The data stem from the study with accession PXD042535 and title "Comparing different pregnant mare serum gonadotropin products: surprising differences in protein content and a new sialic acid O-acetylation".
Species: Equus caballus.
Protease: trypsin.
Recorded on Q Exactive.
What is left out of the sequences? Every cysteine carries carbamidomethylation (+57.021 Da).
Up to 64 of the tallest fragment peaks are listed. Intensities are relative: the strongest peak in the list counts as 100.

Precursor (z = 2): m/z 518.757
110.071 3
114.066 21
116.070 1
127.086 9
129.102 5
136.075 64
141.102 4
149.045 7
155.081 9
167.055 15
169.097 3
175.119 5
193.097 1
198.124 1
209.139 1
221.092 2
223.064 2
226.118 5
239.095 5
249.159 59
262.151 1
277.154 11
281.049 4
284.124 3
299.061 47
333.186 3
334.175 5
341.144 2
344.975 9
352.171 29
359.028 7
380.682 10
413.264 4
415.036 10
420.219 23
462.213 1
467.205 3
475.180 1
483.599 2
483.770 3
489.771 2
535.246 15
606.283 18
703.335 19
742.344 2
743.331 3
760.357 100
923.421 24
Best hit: IYGPADSASR (prob. 99%)
Modified residues: none; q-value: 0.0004; Protein: Plexin domain containing 2 (PLXDC2, F6QFQ3); Organism: Equus caballus; Measured neutral mass: 1035.499 Da; Order taken from the database: none
Annotated peaks: y1 +R (175.12), y2 +S (262.15), y3 +A (333.19), y4 +S (420.22), y5 +D (535.25), y6 +A (606.28), y7 +P (703.34), y7²⁺ (352.17), y8 +G (760.36), y8²⁺ (380.68), y9 +Y (923.42), y9²⁺ (462.21), b2 +IY (277.15), b3 +G (334.18), y8-H2O (742.34), y8-NH3 (743.33), a2 (249.16), GP-CO internal (127.09), PA-CO internal (141.10), GP internal (155.08), PA internal (169.10), YG-CO internal (193.10), YG internal (221.09), GPA internal (226.12), PAD internal (284.12), GPAD internal (341.14), imm(Y) (136.08)